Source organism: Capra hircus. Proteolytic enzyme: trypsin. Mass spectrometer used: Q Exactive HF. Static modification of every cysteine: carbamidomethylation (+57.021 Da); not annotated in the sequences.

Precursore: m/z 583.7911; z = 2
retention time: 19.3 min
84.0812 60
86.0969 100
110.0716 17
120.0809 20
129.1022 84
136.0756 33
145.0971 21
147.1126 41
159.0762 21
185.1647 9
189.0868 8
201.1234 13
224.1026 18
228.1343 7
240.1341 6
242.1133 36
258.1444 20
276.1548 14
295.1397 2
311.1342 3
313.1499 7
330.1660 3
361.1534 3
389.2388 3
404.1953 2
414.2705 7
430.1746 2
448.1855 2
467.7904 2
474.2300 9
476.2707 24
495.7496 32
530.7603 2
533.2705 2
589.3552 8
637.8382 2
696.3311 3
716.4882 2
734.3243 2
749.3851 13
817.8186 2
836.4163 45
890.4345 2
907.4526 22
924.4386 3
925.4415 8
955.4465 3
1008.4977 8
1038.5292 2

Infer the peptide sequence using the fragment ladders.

Charge 2+ and m/z 583.7911 put the neutral mass of the precursor at 1165.568 Da.

y series, reading in from the C-terminus, initial value water plus a proton (19.018):
y1 147.1126: +128.0948 = K
y2 276.1548: +129.0422 = E
y3 389.2388: +113.0840 = L/I
y4 476.2707: +87.0319 = S
y5 589.3552: +113.0845 = L/I
y6 749.3851: +160.0299 = C(+57.02)
y7 836.4163: +87.0312 = S
y8 907.4526: +71.0363 = A
y9 1008.4977: +101.0451 = T
Gap between the last y ion and the whole peptide (MH+): 158.08 = a gap that could be A + S, or G + T

Partial sequence: (158.08 Da)TASCLSLEK. L = Leu or Ile.

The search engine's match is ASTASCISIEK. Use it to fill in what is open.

- AS: calculated 158.069, observed 158.08
Peptide mass: 1165.565 Da (calculated).

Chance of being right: 0.99
Ions assigned:
86.10  immonium L/I
129.10  y1-H2O
84.08  immonium K-NH3
836.42  y7
147.11  y1
242.11  b3-H2O
495.75  y9-H2O²⁺
476.27  y4
907.45  y8
159.08  b2
258.14  y2-H2O
276.15  y2
749.39  y6
201.12  int(IS)
589.36  y5
1008.50  y9
189.09  int(ST)
313.15  b4-H2O
361.15  int(SCI)
389.24  y3
330.17  int(SIE)
448.19  int(SCIS)
890.43  y8-NH3